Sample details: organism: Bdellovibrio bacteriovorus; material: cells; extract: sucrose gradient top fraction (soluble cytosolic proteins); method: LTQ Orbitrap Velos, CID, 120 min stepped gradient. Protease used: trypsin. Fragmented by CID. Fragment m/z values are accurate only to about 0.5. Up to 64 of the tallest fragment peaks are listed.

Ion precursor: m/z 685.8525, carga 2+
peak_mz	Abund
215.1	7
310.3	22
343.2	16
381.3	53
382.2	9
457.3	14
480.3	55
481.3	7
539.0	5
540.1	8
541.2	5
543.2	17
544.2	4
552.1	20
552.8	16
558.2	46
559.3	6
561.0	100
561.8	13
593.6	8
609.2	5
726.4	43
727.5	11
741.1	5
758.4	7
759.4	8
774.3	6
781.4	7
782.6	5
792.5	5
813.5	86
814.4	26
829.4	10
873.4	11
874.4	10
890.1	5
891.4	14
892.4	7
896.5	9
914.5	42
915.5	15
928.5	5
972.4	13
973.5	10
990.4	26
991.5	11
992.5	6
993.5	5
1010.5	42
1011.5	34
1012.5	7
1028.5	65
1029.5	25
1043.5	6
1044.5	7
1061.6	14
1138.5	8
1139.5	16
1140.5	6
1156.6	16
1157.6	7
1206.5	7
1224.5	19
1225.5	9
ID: DVQNTSFVVAYK [99%]
Calculated mass: 1369.6878 Da
Mass error: +1.9 ppm
Share of listed intensity explained: 68%
From protein: Protease (Bd1077, Q6MNZ5)
Protein positions: 286-297
Neutral mass: 1369.690 Da
Order not shown by the fragments: D1-V2
Assignments:
215.1 → b2
310.3 → y2
343.2 → b3
381.3 → y3
382.2 → y3 iso1
457.3 → b4
480.3 → y4
481.3 → y4 iso1
540.1 → b5-H2O
558.2 → b5
559.3 → b5 iso1
726.4 → y6
727.5 → y6 iso1
774.3 → b7-H2O
792.5 → b7
813.5 → y7
814.4 → y7 iso1
873.4 → b8-H2O
891.4 → b8
892.4 → b8 iso1
896.5 → y8-H2O
914.5 → y8
915.5 → y8 iso1
972.4 → b9-H2O
990.4 → b9
991.5 → b9 iso1
1028.5 → y9
1029.5 → y9 iso1
1043.5 → b10-H2O
1044.5 → b10-NH3
1061.6 → b10
1138.5 → y10-H2O
1139.5 → y10-NH3
1140.5 → y10-NH3 iso1
1156.6 → y10
1157.6 → y10 iso1
1206.5 → b11-H2O
1224.5 → b11
1225.5 → b11 iso1